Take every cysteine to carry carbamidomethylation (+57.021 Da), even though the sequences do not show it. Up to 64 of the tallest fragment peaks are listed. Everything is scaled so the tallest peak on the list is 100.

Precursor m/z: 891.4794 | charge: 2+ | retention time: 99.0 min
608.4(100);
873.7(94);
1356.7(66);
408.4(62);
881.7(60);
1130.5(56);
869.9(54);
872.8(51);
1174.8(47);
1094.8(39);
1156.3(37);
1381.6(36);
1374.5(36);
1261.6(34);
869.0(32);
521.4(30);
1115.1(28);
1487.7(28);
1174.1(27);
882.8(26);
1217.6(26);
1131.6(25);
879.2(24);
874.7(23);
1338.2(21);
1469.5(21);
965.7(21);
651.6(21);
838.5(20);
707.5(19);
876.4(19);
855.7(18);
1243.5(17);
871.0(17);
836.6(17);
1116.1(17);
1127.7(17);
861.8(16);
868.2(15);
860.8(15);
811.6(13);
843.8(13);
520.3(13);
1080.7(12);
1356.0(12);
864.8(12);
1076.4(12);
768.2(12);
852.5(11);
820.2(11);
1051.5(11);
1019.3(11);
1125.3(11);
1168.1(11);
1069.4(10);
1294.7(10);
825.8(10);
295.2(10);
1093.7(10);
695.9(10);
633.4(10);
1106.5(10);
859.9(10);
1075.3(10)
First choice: SSLISSLEEEVSILNR(+6.02)
ID confidence: firm
Modified residues: a heavy SILAC label on R16
Elemental formula: C69[13C]6H130N20O29
Explained intensity: 36%
Bonds covered: 10 of 15
Protein match: Nuclear mitotic apparatus protein 1 (Numa1, E9Q7G0)
Protein positions: 1220-1235
Precursor neutral mass: 1780.944 Da
Order taken from the database: S1-I4, S6-L7, N15-R16
Peak assignments: 608.4 [y5] | 1356.7 [b13-H2O] | 408.4 [y3] | 1174.8 [b11] | 1094.8 [y9] | 1381.6 [y12] | 1374.5 [b13] | 1261.6 [b12] | 521.4 [y4] | 1487.7 [b14] | 965.7 [y8] | 707.5 [y6] | 1243.5 [b12-H2O] | 836.6 [y7] | 1294.7 [y11] | 295.2 [y2] | 1075.3 [b10]

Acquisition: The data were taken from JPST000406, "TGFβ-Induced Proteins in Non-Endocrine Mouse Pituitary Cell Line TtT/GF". The sample was taken from Mus musculus. Recorded for this sample: strain: TtT/GF; material: cultured cells; silac mix: vehicle (light) and TGFβ (heavy); fraction: fraction 3. Protein digestion was performed with trypsin. The data come from LTQ Orbitrap. The fragment scans are low resolution (about ±0.5 m/z).